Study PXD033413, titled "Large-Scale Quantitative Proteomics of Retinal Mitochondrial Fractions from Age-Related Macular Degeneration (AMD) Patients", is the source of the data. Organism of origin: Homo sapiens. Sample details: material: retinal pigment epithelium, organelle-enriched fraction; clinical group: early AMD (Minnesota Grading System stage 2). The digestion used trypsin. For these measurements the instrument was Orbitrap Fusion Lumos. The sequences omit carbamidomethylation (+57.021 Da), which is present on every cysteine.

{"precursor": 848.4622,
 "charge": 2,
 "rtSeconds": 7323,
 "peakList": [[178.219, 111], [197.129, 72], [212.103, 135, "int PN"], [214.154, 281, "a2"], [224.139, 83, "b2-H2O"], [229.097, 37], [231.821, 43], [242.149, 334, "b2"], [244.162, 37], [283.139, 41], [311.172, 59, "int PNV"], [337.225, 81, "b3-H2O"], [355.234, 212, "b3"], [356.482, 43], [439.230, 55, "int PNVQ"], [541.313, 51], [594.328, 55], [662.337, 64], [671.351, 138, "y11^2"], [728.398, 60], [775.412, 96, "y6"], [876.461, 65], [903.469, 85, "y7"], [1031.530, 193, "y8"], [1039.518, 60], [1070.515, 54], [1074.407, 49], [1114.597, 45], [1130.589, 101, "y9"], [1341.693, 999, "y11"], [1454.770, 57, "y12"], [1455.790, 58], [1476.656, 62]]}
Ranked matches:
#1 QLIPNVQQLEMNLR (prob. 99%)
Molecular formula: C73H126N22O22S
Monoisotopic mass: 1694.9138 Da
Error: -2.3 ppm
Intensity explained: 74%
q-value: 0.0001
Neutral mass: 1694.910 Da
Peptide ends: one end was not made by the enzyme